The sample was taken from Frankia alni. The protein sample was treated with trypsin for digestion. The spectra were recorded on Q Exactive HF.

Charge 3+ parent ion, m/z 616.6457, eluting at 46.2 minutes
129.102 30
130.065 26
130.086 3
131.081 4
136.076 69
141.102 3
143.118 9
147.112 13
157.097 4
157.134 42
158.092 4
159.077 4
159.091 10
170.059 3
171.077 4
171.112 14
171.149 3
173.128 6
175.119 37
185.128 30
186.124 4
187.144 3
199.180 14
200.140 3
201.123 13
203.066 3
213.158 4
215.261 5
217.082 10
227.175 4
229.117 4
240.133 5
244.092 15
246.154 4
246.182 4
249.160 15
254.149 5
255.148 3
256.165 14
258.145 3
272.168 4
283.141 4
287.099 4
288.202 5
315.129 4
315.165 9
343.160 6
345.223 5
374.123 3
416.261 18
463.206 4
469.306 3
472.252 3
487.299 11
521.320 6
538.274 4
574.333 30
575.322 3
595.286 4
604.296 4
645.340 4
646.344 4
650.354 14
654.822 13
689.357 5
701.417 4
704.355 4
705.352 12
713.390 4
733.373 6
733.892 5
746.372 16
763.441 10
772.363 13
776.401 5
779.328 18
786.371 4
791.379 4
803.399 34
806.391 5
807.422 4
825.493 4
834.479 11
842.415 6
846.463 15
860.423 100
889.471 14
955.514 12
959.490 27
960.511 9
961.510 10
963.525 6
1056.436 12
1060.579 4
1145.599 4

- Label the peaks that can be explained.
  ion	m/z
y1 +R	175.12
y3 +AV	345.22
y4 +A	416.26
y5 +A	487.30
y6 +S	574.33
y7 +D	689.36
y8 +G	746.37
y9 +G	803.40
y10 +G	860.42
y11 +V	959.49
y13 +SV	1145.60
b2 +AI	185.13
b3 +A	256.17
y1-NH3	158.09
y9-NH3	786.37
y10-H2O	842.42
b9-H2O	772.36
a2	157.13
int. AGD	244.09
int. GGGD	287.10
int. AAGD	315.13

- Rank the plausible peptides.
  AIAAGDGFSVVGGGDSAAAVR
Match confidence: 99%

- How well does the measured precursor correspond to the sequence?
  That is an error of -1.1 ppm, since the calculated m/z is 616.6464.

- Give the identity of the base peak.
  m/z 860.423, ion y10, the last 10 residues (GGGDSAAAVR), charge 1+.

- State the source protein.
  Phosphoglycerate kinase (pgk, Q0RH06), residues 344 to 364.